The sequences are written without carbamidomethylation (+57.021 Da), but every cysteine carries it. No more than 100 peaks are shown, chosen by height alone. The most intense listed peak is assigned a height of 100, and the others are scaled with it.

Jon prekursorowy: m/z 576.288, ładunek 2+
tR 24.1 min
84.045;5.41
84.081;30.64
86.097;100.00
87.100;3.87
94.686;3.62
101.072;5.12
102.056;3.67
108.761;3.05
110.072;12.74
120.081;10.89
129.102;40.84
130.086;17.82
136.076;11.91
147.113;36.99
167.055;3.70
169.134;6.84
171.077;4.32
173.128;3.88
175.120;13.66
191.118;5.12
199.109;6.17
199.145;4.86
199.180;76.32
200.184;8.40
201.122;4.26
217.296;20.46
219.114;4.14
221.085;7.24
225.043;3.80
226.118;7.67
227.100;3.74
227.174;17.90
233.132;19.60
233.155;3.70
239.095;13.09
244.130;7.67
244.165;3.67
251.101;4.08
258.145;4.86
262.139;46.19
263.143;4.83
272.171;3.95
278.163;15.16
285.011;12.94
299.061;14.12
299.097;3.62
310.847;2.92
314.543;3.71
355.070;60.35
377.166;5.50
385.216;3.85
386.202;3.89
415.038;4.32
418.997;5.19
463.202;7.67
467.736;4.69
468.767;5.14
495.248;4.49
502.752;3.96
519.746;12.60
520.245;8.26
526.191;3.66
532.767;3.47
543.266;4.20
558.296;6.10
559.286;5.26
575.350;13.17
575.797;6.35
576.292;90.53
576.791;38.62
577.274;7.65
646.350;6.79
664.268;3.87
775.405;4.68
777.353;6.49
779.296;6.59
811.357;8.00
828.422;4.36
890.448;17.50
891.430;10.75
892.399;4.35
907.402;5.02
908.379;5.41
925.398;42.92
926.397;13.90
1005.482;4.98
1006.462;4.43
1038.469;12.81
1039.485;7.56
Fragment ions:
147.113 y1
262.139 y2
377.166 y3
811.357 y6
925.398 y7
463.202 y7(2+)
1038.469 y8
519.746 y8(2+)
227.174 b2
775.405 b6
890.448 b7
129.102 y1-H2O
130.086 y1-NH3
244.130 y2-H2O
907.402 y7-H2O
908.379 y7-NH3
199.180 a2
576.292 prec(2+)
84.081 imm K-NH3
86.097 imm L/I
136.076 imm Y
87.100 imm L/I+i
200.184 a2+i
263.143 y2+i
520.245 y8(2+)+i
576.791 prec(2+)+i
926.397 y7+i
Ranked matches:
#1 IINYRDDDK	99%
Modified residues: none | Chemical formula: C49H78N14O18 | Monoisotopic mass: 1150.5619 Da | Bond coverage: 6 of 8 | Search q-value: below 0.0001

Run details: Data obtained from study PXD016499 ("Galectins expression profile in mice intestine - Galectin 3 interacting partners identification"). Species of origin: Mus musculus. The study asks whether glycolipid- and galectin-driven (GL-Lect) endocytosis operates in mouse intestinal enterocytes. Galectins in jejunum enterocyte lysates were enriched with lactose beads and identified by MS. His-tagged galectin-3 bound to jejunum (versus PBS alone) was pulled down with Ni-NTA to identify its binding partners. Recorded for this sample: strain: C57BL/6; material: jejunum enterocytes. Enzyme: trypsin. Which fragmentation method? HCD.